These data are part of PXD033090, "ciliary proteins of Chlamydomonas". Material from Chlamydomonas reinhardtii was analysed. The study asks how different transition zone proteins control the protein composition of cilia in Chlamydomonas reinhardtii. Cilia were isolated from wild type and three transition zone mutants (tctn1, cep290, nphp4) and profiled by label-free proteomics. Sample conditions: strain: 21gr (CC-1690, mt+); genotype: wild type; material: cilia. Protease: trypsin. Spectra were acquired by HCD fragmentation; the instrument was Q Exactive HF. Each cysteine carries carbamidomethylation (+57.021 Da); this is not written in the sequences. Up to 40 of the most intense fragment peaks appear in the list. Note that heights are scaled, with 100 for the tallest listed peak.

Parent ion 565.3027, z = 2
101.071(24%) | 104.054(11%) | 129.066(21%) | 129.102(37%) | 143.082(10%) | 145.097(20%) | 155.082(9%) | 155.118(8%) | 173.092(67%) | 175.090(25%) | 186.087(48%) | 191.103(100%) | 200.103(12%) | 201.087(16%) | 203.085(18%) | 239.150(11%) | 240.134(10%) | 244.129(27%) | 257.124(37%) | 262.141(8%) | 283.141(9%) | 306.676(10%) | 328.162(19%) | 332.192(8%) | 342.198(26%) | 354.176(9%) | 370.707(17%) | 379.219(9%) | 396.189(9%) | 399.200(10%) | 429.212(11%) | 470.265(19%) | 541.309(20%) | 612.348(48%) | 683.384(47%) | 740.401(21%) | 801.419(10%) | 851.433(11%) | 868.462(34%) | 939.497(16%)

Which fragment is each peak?
immonium Q 101.07
internal-AG 129.07
internal-AA 143.08
y2-H2O 173.09
internal-GQ 186.09
y2 191.10
internal-QA 200.10
b2-H2O 239.15
b2-NH3 240.13
y3-H2O 244.13
internal-AGQ 257.12
y3 262.14
b6^2 306.68
internal-AAGQ 328.16
b7^2 342.20
b3-NH3 354.18
b8^2 370.71
y5-H2O 429.21
b5 541.31
b6 612.35
b7 683.38
b8 740.40
b9-NH3 851.43
b9 868.46
b10 939.50

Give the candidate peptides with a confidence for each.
{"KQNVAAAGQATA": "secure"}

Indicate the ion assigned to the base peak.
The ion at m/z 191.103 is y2, corresponding to the last 2 residues (TA), charge 1+.